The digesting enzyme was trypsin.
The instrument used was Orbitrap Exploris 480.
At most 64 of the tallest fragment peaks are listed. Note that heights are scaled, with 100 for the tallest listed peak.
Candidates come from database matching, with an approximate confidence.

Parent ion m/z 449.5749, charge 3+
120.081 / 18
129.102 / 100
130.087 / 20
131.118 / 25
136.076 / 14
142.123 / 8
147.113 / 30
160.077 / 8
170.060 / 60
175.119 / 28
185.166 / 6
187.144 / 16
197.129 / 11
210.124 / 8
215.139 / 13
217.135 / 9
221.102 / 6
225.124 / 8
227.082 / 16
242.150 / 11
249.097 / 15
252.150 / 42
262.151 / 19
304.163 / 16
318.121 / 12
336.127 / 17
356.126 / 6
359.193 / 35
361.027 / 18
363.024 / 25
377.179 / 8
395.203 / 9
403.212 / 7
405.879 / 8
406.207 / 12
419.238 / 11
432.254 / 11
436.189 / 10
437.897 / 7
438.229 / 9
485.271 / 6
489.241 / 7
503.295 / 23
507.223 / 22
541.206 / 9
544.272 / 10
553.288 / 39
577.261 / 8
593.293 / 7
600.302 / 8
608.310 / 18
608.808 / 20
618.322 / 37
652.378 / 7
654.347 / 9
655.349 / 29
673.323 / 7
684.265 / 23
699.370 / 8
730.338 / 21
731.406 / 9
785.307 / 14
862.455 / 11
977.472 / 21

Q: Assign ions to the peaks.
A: y1 +R 175.119, y2 +E 304.163, y3 +K 432.254, y4 +A 503.295, y4(2+) 252.150, y5 +D 618.322, y6 +L 731.406, y7 +M 862.455, y8 +D 977.472, y8(2+) 489.241, y9(2+) +K 553.288, b2 +LQ 242.150, b4 +KD 485.271, y5-H2O 600.302, y10-H2O(2+) 608.310, y10-NH3(2+) 608.808, b2-NH3 225.124

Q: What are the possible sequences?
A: {"LQKDMLDAKER": 0.99}

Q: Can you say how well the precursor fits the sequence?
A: m/z (calc) = 449.5747; error = +0.4 ppm.

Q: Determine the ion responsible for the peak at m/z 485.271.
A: You are looking at b4 at m/z 485.271, which corresponds to the first 4 residues (LQKD), charge 1+.